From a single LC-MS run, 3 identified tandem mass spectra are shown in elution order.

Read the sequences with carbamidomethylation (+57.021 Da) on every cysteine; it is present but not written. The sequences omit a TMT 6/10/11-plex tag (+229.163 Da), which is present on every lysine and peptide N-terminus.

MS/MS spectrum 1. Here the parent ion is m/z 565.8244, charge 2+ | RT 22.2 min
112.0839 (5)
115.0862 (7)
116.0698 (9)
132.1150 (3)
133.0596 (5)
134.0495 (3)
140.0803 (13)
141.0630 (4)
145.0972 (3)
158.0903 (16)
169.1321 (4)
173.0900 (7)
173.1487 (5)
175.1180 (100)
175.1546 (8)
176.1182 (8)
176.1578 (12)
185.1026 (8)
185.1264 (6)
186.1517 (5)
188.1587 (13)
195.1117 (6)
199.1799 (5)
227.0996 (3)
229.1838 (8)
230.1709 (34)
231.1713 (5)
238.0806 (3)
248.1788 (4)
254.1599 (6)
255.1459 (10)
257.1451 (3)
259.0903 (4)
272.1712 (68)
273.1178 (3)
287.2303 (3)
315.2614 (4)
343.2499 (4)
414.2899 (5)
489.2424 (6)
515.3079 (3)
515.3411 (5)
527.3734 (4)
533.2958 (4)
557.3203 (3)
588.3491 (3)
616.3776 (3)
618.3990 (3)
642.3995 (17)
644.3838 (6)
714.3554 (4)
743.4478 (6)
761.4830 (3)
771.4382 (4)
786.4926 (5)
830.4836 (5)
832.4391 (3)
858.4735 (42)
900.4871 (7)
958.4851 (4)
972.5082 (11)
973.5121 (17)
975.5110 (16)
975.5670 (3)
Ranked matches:
  IATEVDPR selected as M+1 [0.99]
Backbone bonds with an ion: 7 of 7
Fragment ions: {"175.1180": "y1+", "272.1712": "y2+", "343.2499": "b1+", "414.2899": "b2+", "515.3411": "b3+", "644.3838": "b4+", "743.4478": "b5+", "858.4735": "b6+", "158.0903": "y1-NH3+", "254.1599": "y2-H2O+", "255.1459": "y2-NH3+", "315.2614": "a1+", "830.4836": "a6+", "145.0972": "AT-CO internal", "173.0900": "AT internal", "230.1709": "cleaved tag"}

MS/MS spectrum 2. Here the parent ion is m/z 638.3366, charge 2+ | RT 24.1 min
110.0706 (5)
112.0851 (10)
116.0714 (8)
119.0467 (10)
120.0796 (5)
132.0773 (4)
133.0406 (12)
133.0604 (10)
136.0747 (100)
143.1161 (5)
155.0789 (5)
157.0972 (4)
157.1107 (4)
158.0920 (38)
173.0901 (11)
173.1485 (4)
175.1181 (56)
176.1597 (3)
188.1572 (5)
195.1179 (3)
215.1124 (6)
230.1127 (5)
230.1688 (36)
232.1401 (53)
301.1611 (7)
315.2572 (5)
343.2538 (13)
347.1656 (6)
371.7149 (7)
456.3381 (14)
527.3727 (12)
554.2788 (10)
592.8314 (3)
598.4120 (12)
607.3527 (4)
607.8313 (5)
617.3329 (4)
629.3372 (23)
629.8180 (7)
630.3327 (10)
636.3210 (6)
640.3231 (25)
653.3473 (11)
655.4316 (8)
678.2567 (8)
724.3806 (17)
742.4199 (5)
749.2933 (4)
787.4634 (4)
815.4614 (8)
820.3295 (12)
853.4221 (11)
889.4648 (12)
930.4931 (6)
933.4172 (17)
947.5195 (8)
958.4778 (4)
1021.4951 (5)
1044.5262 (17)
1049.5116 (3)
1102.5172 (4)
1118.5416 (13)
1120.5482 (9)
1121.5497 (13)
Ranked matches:
  LLAAGCNN[+0.9840]GR [0.99]
Precursor error: -1.4 ppm | Backbone bonds with an ion: 9 of 9
Fragment ions: {"175.1181": "y1+", "232.1401": "y2+", "347.1656": "y3+", "678.2567": "y6+", "749.2933": "y7+", "820.3295": "y8+", "933.4172": "y9+", "343.2538": "b1+", "456.3381": "b2+", "527.3727": "b3+", "598.4120": "b4+", "655.4316": "b5+", "815.4614": "b6+", "1044.5262": "b8+", "158.0920": "y1-NH3+", "215.1124": "y2-NH3+", "315.2572": "a1+", "787.4634": "a6+", "629.3372": "parent-H2O++", "629.8180": "parent-NH3++", "112.0851": "imm R-NH3", "230.1688": "cleaved tag"}

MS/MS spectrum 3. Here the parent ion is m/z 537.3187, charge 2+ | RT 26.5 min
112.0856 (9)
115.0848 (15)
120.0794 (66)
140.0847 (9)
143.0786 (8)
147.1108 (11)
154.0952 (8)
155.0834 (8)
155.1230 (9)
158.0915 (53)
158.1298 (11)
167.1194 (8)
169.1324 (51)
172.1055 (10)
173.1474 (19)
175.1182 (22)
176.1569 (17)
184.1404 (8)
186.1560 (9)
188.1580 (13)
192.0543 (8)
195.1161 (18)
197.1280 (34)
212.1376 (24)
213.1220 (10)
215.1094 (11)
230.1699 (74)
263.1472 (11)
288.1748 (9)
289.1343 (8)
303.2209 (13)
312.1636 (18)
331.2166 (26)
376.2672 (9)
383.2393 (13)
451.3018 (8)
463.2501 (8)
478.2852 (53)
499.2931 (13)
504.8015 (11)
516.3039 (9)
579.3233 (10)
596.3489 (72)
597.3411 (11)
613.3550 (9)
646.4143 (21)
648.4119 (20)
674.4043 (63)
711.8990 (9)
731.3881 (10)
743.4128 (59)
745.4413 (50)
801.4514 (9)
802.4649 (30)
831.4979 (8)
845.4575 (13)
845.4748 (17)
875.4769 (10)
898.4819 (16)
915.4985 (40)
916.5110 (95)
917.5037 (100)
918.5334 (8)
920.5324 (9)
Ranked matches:
  TFPVAGPR [0.99]
Precursor error: -0.3 ppm | Backbone bonds with an ion: 7 of 7
Fragment ions: {"175.1182": "y1+", "499.2931": "y5+", "596.3489": "y6+", "743.4128": "y7+", "331.2166": "b1+", "478.2852": "b2+", "674.4043": "b4+", "745.4413": "b5+", "802.4649": "b6+", "158.0915": "y1-NH3+", "312.1636": "y3-NH3+", "579.3233": "y6-NH3+", "303.2209": "a1+", "646.4143": "a4+", "112.0856": "imm R-NH3", "120.0794": "imm F", "230.1699": "cleaved tag"}

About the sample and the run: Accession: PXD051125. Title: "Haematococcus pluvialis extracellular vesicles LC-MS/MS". The study profiles the proteins of extracellular vesicles isolated from the culture medium of the microalga Haematococcus pluvialis at three growth stages (green vegetative motile, green nonmotile, red nonmotile cyst), grown under high light and sodium acetate stress. Two biological replicates per stage were TMT-labelled, pooled, and fractionated by HPLC before LC-MS/MS. Sample conditions: organism: Haematococcus pluvialis; material: extracellular vesicles from culture medium; treatment: high light (350 µmol/m2/s) and sodium acetate (45 mM) stress; extract: exosome protein extraction kit, tryptic peptides; method: TMT labelling, HPLC fractionation, LC-MS/MS. Proteins were proteolysed with trypsin.